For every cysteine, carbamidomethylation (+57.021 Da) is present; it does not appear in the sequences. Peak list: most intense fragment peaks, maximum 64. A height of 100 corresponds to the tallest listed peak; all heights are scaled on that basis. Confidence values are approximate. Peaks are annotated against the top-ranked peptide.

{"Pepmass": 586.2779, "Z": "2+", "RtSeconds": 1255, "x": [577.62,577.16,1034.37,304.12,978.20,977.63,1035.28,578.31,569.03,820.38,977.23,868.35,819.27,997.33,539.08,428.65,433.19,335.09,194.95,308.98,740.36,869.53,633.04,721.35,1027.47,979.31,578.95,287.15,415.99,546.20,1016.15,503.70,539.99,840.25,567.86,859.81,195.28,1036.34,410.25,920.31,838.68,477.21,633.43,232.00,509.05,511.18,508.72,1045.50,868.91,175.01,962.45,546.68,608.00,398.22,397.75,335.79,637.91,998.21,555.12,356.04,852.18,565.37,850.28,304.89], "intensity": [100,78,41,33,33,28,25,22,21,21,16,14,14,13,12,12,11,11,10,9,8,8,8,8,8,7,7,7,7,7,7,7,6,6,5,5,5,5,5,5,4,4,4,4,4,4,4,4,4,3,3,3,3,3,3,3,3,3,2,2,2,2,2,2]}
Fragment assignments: 175.01 y1; 304.12 y2; 433.19 y3; 546.20 y4; 819.27 y6; 920.31 y7; 977.63 y8; 1034.37 y9; 194.95 b2; 539.08 b5; 868.35 b8; 997.33 b9; 415.99 y3-NH3; 335.09 b4-H2O; 608.00 b6-H2O; 721.35 b7-H2O; 850.28 b8-H2O; 840.25 a8; 577.62 precursor-H2O++; 998.21 b9 isotope; 1035.28 y9 isotope
Ranking:
1. HGGTWSIEER - secure
Modified residues: none
Chemical formula: C50H74N16O17
Theoretical neutral mass: 1170.5418 Da
Mass error: -0.5 ppm
Share of listed intensity explained: 49%
Cleavages seen: 9 of 9
Protein match: Galectin (A0AAU7BBU7)
Precursor neutral mass: 1170.541 Da

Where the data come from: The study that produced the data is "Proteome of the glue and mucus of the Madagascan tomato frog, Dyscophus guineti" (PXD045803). The origin of the sample is Dyscophus guineti. Cleaved with trypsin. The data come from Q Exactive. Fragments were measured at unit resolution, so match them within 0.5 m/z.